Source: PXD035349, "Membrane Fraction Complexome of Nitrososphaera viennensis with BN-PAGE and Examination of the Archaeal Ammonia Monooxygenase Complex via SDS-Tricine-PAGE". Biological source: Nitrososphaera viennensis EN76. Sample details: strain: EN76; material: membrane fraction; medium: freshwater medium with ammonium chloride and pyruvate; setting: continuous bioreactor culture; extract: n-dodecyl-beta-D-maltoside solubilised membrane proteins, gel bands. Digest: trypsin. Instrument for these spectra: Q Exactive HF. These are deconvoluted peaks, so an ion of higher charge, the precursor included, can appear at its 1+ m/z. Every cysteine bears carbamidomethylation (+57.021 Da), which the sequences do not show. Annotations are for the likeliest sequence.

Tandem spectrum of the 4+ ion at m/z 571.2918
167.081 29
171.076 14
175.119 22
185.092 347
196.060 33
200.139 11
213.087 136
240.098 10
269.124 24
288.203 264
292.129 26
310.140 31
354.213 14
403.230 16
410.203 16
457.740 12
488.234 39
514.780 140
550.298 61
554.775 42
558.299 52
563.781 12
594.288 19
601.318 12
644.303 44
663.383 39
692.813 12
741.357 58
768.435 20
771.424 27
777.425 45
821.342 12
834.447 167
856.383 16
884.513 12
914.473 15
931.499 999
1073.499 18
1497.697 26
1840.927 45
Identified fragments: 175.12 y1+ +R | 558.30 y6+ | 768.44 y8+ +PI | 1840.93 y17+ | 692.81 b12-NH3++ | 1497.70 b13-NH3+ | 200.14 a2+
Putative IDs:
- QVVDPSKDFTFVLPIGASAPR and a calcium ion in place of two protons (+37.947 Da), position not fixed by the fragments (40%)
- other (60%)